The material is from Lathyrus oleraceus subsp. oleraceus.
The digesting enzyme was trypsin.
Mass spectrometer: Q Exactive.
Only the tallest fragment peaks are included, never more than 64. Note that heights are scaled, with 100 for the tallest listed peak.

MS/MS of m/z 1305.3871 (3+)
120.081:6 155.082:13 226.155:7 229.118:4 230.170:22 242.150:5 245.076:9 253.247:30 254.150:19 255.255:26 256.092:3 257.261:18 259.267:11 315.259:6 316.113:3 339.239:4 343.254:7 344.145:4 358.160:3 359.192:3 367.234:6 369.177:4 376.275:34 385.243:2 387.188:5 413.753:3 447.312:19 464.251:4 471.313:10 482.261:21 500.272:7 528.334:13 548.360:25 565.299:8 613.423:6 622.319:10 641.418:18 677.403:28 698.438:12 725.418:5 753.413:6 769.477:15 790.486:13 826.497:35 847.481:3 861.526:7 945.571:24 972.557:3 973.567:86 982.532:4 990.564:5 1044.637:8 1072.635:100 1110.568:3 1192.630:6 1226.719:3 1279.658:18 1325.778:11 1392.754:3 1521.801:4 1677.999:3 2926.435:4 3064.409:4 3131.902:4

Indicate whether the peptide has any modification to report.
Yes. Mods: a TMT 6/10/11-plex tag on the N-terminus and a TMT 6/10/11-plex tag on K34.

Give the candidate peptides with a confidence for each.
(tmt)-IQGIGAGFVPGVLDTGLIDEVIQISSDEAIETAK(tmt) 0.99

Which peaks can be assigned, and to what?
120.081: Imm-F, 155.082: int. PG, 229.118: int. LD, 230.170: intact tag, 242.150: int. IQ, 245.076: int. DE, 254.150: int. VPG, 315.259: a1, 316.113: int. DEA, 343.254: b1, 344.145: int. DEV, 358.160: int. IDE, 367.234: int. PGVL, 376.275: y1, 385.243: int. TGLI, 387.188: int. LDTG, 447.312: y2, 471.313: b2, 482.261: int. PGVLD, 528.334: b3, 548.360: y3, 613.423: a4, 641.418: b4, 677.403: y4, 698.438: b5, 769.477: b6, 790.486: y5, 826.497: b7, 861.526: y6, 945.571: a8, 972.557: y7-H2O, 973.567: b8, 990.564: y7, 1044.637: a9, 1072.635: b9, 1192.630: y9, 1226.719: b11, 1279.658: y10, 1325.778: b12, 1392.754: y11

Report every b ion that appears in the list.
b1, b2, b3, b4, b5, b6, b7, b8, b9, b11 and b12.

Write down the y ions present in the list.
y1, y2, y3, y4, y5, y6, y7, y9, y10 and y11.